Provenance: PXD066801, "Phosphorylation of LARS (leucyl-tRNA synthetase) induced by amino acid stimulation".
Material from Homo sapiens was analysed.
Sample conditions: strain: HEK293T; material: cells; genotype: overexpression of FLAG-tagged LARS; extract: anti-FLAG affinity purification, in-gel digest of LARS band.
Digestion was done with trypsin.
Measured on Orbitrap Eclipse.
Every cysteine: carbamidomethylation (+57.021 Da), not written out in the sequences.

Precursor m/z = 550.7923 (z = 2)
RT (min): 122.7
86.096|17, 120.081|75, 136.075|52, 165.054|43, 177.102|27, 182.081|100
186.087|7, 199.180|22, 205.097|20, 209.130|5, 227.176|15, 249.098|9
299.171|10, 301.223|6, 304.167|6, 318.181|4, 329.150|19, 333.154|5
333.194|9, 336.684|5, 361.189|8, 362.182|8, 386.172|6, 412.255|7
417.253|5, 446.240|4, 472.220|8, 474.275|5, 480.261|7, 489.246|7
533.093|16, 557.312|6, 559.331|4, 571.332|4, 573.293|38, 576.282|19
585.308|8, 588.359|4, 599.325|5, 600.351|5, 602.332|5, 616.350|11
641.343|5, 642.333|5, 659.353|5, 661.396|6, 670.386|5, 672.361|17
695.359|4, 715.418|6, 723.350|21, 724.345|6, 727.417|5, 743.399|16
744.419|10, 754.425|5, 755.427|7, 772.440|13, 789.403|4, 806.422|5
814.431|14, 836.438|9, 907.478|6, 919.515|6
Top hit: IIGQFGVGFY (prob. 50%) or LIGQFGVGFY (prob. 50%)
Assigned peaks (top candidate):
ion	m/z
y(1)	182.081
imm F	120.081
imm Y	136.075
internal-FG-CO	177.102
a(2)	199.180
internal-FG	205.097
y(2)	329.150
imm L/I	86.096
b(2)	227.176
b(8)	772.440
b(6)	616.350
internal-IGQ	299.171
internal-FGVG	361.189
internal-GQ	186.087
b(4)	412.255
internal-FGV	304.167
b(7)	715.418
b(9)	919.515
y(3)	386.172
b(8)-H2O	754.425
b(6)-NH3	599.325
b(5)	559.331
internal-IGQF	446.240